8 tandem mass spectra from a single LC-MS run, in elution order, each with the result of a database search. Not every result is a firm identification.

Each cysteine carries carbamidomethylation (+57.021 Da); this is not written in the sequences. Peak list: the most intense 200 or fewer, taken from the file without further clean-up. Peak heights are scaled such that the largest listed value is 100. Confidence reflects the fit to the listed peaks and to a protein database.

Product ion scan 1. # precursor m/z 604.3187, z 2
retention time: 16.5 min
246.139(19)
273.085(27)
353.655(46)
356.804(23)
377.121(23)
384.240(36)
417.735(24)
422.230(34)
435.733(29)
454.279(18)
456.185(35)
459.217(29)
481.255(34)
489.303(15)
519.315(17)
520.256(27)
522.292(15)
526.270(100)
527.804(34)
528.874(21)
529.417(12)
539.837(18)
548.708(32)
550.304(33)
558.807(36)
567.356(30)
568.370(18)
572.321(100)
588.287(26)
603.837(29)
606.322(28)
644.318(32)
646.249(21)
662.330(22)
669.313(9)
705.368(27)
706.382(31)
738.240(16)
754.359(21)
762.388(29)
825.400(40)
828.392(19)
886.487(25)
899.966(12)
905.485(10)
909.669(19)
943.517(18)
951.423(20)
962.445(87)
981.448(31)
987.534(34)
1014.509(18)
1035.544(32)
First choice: GVM[+15.9949]AHELAHVK, 95%
Fragment annotation: 454.28 is y4, 567.36 is y5, 526.27 is y9^2, 754.36 is b7, 825.40 is b8, 962.45 is b9, 886.49 is y8-H2O, 987.53 is y9-CH4SO, 572.32 is precursor-CH4SO^2

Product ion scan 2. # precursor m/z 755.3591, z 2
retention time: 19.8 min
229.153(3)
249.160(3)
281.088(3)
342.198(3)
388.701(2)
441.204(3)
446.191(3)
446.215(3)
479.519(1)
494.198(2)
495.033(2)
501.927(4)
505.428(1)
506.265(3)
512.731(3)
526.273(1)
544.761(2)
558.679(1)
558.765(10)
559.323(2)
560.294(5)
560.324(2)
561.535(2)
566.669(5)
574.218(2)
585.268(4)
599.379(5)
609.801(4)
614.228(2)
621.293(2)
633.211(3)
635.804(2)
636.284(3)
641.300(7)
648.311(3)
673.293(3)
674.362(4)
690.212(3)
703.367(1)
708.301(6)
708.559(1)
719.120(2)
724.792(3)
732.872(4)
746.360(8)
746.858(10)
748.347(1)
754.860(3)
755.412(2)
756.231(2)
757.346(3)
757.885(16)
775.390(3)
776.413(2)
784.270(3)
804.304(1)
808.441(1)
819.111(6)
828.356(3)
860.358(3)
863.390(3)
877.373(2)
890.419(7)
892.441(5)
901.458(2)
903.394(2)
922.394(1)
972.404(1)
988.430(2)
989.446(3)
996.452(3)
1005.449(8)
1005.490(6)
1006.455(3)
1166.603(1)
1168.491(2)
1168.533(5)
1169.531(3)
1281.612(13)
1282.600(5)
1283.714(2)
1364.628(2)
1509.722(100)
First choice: EVLYDDTDARGGAK, 90%
Fragment annotation: 559.32 is y6, 674.36 is y7, 775.39 is y8, 890.42 is y9, 1005.45 is y10, 1168.53 is y11, 1281.61 is y12, 641.30 is y12^2, 342.20 is b3, 988.43 is y10-NH3, 673.29 is b13-H2O^2, 746.36 is precursor-H2O^2, 746.86 is precursor-NH3^2, 1006.46 is y10 13C, 1169.53 is y11 13C

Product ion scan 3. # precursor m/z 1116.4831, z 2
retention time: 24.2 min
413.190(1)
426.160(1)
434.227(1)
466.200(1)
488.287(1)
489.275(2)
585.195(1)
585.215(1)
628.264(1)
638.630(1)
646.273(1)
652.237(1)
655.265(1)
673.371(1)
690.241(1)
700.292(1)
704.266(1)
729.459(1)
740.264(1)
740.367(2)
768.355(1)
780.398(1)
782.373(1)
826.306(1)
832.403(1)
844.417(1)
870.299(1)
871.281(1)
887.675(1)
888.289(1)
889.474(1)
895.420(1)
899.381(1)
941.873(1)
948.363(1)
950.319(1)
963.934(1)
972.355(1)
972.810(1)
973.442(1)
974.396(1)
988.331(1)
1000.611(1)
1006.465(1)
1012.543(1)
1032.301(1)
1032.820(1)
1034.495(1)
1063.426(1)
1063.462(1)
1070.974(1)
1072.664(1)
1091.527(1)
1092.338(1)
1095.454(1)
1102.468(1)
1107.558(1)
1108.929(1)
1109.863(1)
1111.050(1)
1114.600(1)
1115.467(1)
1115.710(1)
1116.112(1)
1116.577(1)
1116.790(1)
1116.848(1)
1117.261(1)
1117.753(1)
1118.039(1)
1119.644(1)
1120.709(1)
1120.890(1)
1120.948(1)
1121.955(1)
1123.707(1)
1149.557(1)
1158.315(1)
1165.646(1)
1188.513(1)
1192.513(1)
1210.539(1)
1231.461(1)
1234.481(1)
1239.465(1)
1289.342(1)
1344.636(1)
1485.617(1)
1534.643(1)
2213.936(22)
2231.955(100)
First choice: QCHSNTCPVGVCTQDEALR, 60%
Fragment annotation: 488.29 is y4, 832.40 is y7, 1091.53 is y9, 1344.64 is y12, 426.16 is b3, 963.93 is y17-NH3^2, 870.30 is b7-H2O, 871.28 is b7-NH3, 2231.96 is precursor

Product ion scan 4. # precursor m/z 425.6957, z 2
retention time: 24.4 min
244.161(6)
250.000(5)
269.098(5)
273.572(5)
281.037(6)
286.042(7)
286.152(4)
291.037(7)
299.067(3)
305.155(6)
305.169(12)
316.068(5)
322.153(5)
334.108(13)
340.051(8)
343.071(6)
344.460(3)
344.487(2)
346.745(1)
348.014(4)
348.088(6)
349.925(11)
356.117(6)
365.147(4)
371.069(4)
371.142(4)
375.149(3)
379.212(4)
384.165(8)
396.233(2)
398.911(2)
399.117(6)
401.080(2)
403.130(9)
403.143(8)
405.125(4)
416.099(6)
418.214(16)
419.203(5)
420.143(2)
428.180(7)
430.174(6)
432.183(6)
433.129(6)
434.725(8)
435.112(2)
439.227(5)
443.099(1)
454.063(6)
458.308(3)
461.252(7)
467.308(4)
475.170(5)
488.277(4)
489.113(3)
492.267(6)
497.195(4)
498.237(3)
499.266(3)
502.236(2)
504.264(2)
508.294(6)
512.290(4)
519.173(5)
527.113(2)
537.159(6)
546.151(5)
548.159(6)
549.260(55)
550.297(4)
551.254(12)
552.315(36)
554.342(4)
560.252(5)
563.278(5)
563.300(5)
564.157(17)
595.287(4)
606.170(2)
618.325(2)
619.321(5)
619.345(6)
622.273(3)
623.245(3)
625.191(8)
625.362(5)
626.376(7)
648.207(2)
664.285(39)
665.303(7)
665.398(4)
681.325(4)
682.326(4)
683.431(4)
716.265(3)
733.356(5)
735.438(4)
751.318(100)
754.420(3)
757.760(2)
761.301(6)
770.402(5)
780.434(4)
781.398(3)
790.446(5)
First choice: VSDMWGR, 95%
Fragment annotation: 418.21 is y3, 549.26 is y4, 664.29 is y5, 751.32 is y6, 334.11 is int. SDM, 375.15 is int. MWG

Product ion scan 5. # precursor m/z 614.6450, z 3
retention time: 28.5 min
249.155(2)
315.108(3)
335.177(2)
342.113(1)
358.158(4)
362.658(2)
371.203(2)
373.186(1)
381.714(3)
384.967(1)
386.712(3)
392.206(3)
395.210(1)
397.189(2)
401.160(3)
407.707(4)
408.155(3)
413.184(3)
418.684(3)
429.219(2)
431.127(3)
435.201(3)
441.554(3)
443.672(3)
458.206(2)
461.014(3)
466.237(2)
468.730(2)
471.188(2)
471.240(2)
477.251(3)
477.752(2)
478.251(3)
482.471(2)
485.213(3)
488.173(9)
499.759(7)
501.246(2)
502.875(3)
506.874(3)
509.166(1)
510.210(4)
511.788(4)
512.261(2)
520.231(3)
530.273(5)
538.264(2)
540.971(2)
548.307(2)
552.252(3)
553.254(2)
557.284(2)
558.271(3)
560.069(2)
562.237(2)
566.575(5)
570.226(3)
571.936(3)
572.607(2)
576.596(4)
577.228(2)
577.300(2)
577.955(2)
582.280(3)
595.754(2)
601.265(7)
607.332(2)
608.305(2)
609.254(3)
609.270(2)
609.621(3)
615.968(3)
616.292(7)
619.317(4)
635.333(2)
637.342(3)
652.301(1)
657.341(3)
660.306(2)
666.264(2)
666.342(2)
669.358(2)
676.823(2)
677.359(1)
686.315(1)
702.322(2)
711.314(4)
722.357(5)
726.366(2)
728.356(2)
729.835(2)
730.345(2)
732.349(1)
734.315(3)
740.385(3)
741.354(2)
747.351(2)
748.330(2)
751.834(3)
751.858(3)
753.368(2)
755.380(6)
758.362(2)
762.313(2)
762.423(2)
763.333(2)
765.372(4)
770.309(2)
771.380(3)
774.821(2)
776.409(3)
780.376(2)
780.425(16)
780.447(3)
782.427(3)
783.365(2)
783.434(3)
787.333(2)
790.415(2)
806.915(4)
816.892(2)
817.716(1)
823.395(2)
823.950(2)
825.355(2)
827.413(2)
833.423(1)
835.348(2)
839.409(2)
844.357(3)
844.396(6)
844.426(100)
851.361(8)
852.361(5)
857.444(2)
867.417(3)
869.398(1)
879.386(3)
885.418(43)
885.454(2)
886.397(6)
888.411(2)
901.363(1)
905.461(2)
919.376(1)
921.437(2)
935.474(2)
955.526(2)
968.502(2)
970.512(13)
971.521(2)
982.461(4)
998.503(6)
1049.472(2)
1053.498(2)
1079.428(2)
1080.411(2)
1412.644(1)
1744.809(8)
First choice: YLGHSVNNIPQDM[+15.9949]LPK, 90%
Fragment annotation: 619.32 is y5, 844.43 is y7, 471.24 is b4, 558.27 is b5, 657.34 is b6, 771.38 is b7, 885.42 is b8, 998.50 is b9, 499.76 is b9^2, 780.43 is y7-CH4SO, 827.41 is y7-NH3, 677.36 is y12-H2O^2, 753.37 is b7-H2O, 867.42 is b8-H2O, 839.41 is b15-H2O^2, 530.27 is a5, 970.51 is a9, 601.27 is int. PQDM[+15.9949]L, 971.52 is a9 13C

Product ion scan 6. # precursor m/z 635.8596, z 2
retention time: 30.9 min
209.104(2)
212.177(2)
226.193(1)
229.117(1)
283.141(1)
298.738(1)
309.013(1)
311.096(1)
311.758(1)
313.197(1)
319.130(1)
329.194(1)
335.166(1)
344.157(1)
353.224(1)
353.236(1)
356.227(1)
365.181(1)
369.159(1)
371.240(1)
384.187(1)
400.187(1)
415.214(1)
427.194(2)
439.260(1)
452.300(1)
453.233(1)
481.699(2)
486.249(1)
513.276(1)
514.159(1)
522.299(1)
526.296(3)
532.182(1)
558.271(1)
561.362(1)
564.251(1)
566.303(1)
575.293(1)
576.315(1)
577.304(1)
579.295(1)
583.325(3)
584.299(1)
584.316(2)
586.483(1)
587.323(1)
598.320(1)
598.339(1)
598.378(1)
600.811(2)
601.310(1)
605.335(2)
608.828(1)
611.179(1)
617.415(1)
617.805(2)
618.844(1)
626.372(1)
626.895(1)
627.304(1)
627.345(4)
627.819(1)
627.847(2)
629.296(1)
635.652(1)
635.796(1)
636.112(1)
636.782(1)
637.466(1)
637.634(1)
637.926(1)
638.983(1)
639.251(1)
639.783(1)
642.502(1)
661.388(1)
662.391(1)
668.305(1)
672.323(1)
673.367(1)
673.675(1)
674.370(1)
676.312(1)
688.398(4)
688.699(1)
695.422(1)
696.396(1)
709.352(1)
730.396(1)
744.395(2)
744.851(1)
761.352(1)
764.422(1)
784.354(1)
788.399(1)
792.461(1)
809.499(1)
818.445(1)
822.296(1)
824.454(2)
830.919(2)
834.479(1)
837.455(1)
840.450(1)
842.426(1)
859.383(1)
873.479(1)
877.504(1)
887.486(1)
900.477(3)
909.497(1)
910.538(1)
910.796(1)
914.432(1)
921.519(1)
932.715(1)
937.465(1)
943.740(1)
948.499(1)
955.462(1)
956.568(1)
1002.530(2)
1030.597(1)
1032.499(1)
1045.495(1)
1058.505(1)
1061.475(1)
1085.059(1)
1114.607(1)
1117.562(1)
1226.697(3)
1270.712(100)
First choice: RLTPDLLTGER, 90%
Fragment annotation: 688.40 is y6, 900.48 is y8, 1114.61 is y10, 371.24 is b3, 583.33 is b5, 696.40 is b6, 809.50 is b7, 910.54 is b8, 344.16 is y3-NH3, 353.22 is b3-H2O, 566.30 is b5-NH3, 792.46 is b7-NH3, 627.35 is precursor-NH3^2, 1270.71 is precursor, 627.85 is precursor-NH3^2 13C

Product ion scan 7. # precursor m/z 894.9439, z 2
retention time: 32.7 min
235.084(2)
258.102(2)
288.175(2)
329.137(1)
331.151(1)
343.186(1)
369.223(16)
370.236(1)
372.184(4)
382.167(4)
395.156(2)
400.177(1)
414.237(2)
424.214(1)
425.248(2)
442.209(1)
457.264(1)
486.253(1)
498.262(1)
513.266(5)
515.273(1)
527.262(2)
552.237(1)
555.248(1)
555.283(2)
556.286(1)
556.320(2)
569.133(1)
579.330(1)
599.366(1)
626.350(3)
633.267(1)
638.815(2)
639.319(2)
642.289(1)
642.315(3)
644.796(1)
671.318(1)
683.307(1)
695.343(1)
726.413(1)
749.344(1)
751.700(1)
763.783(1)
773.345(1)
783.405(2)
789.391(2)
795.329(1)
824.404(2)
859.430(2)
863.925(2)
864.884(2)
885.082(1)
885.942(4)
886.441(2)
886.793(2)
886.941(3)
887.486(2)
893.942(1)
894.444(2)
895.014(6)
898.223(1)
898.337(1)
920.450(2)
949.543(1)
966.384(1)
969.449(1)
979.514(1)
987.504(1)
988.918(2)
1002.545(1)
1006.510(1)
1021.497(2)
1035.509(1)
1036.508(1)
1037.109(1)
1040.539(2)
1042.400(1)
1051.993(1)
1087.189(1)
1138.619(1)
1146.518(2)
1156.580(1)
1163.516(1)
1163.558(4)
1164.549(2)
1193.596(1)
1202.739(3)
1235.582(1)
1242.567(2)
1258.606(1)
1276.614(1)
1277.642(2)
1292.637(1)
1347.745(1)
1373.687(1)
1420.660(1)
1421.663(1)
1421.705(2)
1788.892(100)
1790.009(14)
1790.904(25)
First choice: AAADAILENHLDGEPPR, 99%
Fragment annotation: 369.22 is y3, 498.26 is y4, 555.28 is y5, 783.41 is y7, 920.45 is y8, 1163.56 is y10, 1276.61 is y11, 638.82 is y11^2, 695.34 is y12^2, 859.43 is y16^2, 400.18 is b5, 513.27 is b6, 626.35 is b7, 1006.51 is b10, 1420.66 is b14, 1146.52 is y10-NH3, 1258.61 is y11-H2O, 382.17 is b5-H2O, 372.18 is a5, 885.94 is precursor-H2O^2, 639.32 is y11^2 13C, 886.44 is precursor-H2O^2 13C, 886.94 is precursor-H2O^2 13C2, 1421.66 is b14 13C

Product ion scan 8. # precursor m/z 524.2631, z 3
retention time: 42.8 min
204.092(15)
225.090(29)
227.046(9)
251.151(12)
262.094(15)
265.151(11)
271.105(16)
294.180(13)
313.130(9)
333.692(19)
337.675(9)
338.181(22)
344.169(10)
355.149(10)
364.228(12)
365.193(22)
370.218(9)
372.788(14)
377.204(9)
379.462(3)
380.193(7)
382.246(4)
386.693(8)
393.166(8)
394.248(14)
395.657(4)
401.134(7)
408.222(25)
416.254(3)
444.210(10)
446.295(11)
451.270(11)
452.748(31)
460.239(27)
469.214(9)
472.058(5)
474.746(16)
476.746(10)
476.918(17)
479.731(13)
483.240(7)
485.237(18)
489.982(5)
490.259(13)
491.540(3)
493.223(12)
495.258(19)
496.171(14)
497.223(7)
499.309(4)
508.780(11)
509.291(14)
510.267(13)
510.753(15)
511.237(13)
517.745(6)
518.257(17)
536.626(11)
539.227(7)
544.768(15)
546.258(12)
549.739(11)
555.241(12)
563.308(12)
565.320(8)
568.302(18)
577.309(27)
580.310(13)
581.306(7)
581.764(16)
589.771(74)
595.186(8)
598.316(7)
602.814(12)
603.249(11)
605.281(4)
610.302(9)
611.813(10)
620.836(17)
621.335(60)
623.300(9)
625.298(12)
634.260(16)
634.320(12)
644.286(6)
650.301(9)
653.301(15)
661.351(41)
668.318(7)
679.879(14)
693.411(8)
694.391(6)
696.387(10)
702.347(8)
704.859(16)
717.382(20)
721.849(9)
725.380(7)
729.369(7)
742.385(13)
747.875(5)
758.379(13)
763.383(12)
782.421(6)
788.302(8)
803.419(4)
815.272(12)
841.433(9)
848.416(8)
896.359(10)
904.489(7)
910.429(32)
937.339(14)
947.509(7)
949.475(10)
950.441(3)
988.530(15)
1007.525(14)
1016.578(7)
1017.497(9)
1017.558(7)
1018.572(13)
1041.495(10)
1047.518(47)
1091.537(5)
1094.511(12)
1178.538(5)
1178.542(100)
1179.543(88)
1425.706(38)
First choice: SGWSHLLEHMVFK, 99%
Fragment annotation: 294.18 is y2, 661.35 is y5, 1016.58 is y8, 508.78 is y8^2, 577.31 is y9^2, 620.84 is y10^2, 742.39 is y12^2, 495.26 is y12^3, 555.24 is b5, 668.32 is b6, 910.43 is b8, 1047.52 is b9, 1178.54 is b10, 589.77 is b10^2, 386.69 is y6-H2O^2, 568.30 is y9-H2O^2, 611.81 is y10-H2O^2, 704.86 is y11-H2O^2, 313.13 is b3-H2O, 650.30 is b6-H2O, 763.38 is b7-H2O, 518.26 is precursor-H2O^3, 338.18 is int. SHL, 380.19 is int. LEH, 451.27 is int. SHLL, 511.24 is int. LEHM, 1179.54 is b10 13C

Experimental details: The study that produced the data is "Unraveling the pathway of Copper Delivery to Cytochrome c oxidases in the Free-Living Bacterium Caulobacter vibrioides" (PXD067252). The sample originates from Caulobacter vibrioides NA1000. Sample details: strain: NA1000; material: whole cells. Digested with trypsin. Instrument: timsTOF Pro.